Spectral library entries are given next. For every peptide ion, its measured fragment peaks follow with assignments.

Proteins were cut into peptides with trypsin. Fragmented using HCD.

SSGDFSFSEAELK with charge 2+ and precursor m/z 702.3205
141.066 5
141.102 8
143.081 7
145.060 6 (int(SG))
147.076 44 (a_2)
147.113 35 (y_1)
157.060 18 (b_2-H2O)
157.097 5
159.076 5
165.102 3
167.081 3
169.061 4
169.097 7
173.128 3
175.072 36 (b_2)
175.106 7
175.120 7
183.112 3
185.092 3
185.165 3
186.124 5
187.071 6
187.107 5
191.117 16
199.180 25
201.087 7 (int(EA))
201.123 7
203.101 3
207.112 6 (int(FS-CO))
214.081 26 (b_3-H2O)
215.103 3
215.138 5
217.081 5 (int(SE))
217.099 4 (int(FS-H2O))
219.112 7
227.067 3
229.118 4
232.093 3 (b_3)
235.107 23 (int(FS))
240.135 5
244.093 5
249.123 5
252.063 3
256.093 5
256.130 3
258.108 9
260.087 22 (int(SGD))
260.197 34 (y_2)
261.126 3
269.125 3
274.103 5
277.117 6
293.461 3
300.119 6
302.099 7
310.174 4
311.100 3
318.125 4
319.127 4 (a_4)
329.109 13 (b_4-H2O)
347.119 31 (b_4)
349.174 4
352.130 4
353.484 4
371.230 6 (y_3-H2O)
372.141 4
372.228 4
379.160 4
390.140 4
417.160 6 (int(SEAE))
433.171 4
460.276 24 (y_4)
466.192 7
476.175 5 (b_5-H2O)
504.210 6
522.232 4
533.295 7
564.231 5
589.323 8 (y_5)
600.754 4
633.253 6
676.351 51 (y_6)
717.413 4
718.420 7
823.419 58 (y_7)
887.518 8
888.531 19
910.452 100 (y_8)
959.564 8
960.556 17
965.484 5
1033.518 6
1057.525 35 (y_9)
1128.577 5
1146.613 7
1172.548 13 (y_10)
1173.570 7
1204.020 5
1229.558 29 (y_11)
1231.594 6
Chance of being right: 99%

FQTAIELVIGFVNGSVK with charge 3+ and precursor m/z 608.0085
147.113 5 (y_1)
149.044 6
157.133 3
165.103 4
167.055 6
172.460 3
180.063 4
185.164 6
191.148 3
221.083 6
225.042 34
231.521 3
239.095 36
243.094 10
276.134 7 (b_2)
295.101 5
299.062 25
356.180 8
390.233 6 (y_4)
397.205 5
454.975 4
504.279 25 (y_5)
526.258 4
528.306 5
603.347 27 (y_6)
624.745 4
690.348 26 (b_6)
750.418 25 (y_7)
785.429 5 (b_7-H2O)
790.422 5
793.044 4
803.429 15 (b_7)
807.438 100 (y_8)
920.514 35 (y_9)
922.514 5
1666.492 7
1753.516 6
Chance of being right: 99%

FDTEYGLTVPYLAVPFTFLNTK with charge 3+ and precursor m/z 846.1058
147.113 5 (y_1)
148.085 2
173.092 4 (y_3-NH3²⁺)
212.654 2
216.156 2
217.133 7 (int(PF-CO))
231.095 3
233.128 12 (int(PY-CO))
245.128 7 (int(PF))
261.124 20 (int(PY))
263.105 3 (b_2)
272.161 4 (int(GLT))
328.906 3
346.140 4 (b_3-H2O)
346.178 5 (int(PFT))
362.205 13 (y_3)
374.206 20 (int(PYL))
445.245 15 (int(PYLA))
484.266 5 (y_8²⁺)
484.771 7
493.248 7 (int(PFTF))
505.238 4
544.313 4 (int(PYLAV))
546.257 4
622.354 6 (y_5)
675.310 4
720.367 6 (int(PFTFLN))
723.408 20 (y_6)
787.376 4
803.403 4
826.367 6 (b_7)
870.472 12 (y_7)
895.398 6
909.405 11 (b_8-H2O)
950.513 6
967.524 100 (y_8)
1008.464 23 (b_9-H2O)
1009.480 11
1024.529 6
1026.480 7 (b_9)
1066.594 6 (y_9)
1132.580 5
1137.630 7 (y_10)
1192.007 4
1269.561 4
1281.367 4
1295.693 5
1510.831 7 (y_13)
1865.613 4
Chance of being right: 99%

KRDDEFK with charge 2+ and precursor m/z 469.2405
147.101 2
147.113 46 (y_1)
187.002 1
201.122 2
231.111 1
249.619 3 (b_4-NH3²⁺)
268.176 3 (b_2-NH3)
276.170 3 (y_2-H2O)
285.203 3 (b_2)
294.181 52 (y_2)
303.213 2
309.156 4
314.144 2 (b_5-NH3²⁺)
322.652 3 (b_5²⁺)
333.260 2
334.915 2
360.102 2 (int(DDE))
373.185 2
382.189 30
383.253 2
396.686 4
400.231 8 (b_3)
405.211 12 (y_3-H2O)
423.224 8 (y_3)
443.272 4
460.234 19 (parent-H2O²⁺)
460.732 19 (parent-NH3²⁺)
461.227 8
497.247 3 (b_4-H2O)
498.232 4 (b_4-NH3)
515.258 56 (b_4)
538.253 2 (y_4)
599.281 8
616.304 20 (a_5)
626.289 2 (b_5-H2O)
627.272 12 (b_5-NH3)
644.300 100 (b_5)
646.299 7
662.323 2
746.348 4
763.374 51 (a_6)
774.349 3 (b_6-NH3)
775.345 4
791.368 44 (b_6)
808.388 7
809.380 23 (y_6)
Chance of being right: 99%